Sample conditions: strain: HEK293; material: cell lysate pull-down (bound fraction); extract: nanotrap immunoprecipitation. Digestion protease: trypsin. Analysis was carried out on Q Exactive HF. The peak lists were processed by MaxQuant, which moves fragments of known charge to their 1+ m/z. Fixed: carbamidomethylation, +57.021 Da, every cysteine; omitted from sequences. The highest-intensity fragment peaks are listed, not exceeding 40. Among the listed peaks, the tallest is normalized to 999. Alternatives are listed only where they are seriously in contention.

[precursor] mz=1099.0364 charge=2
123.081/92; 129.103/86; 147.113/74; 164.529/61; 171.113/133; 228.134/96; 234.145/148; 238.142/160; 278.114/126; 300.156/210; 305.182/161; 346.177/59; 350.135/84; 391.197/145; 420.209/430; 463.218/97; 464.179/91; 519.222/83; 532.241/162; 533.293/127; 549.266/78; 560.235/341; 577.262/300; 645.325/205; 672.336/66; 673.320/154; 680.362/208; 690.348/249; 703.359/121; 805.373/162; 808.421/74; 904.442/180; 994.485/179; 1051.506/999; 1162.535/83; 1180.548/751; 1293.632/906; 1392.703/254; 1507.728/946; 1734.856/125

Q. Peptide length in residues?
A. 20 residues in total.

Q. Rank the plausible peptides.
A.
  LGEYNIDVLEGGEQFIDASK (near certain)

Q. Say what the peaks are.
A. 147.11 y1, 234.15 y2, 305.18 y3, 420.21 y4, 533.29 y5, 680.36 y6, 808.42 y7, 994.49 y9, 1051.51 y10, 1180.55 y11, 1293.63 y12, 1392.70 y13, 1507.73 y14, 1734.86 y16, 171.11 b2, 300.16 b3, 463.22 b4, 577.26 b5, 690.35 b6, 805.37 b7, 904.44 b8, 129.10 y1-18, 1162.54 y11-18, 560.24 b5-17, 672.34 b6-18, 673.32 b6-17, 549.27 a5, 228.13 int NI, 278.11 int YN, 350.14 int GEY, 391.20 int YNI, 464.18 int GEYN

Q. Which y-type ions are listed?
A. y1, y2, y3, y4, y5, y6, y7, y9, y10, y11, y12, y13, y14 and y16.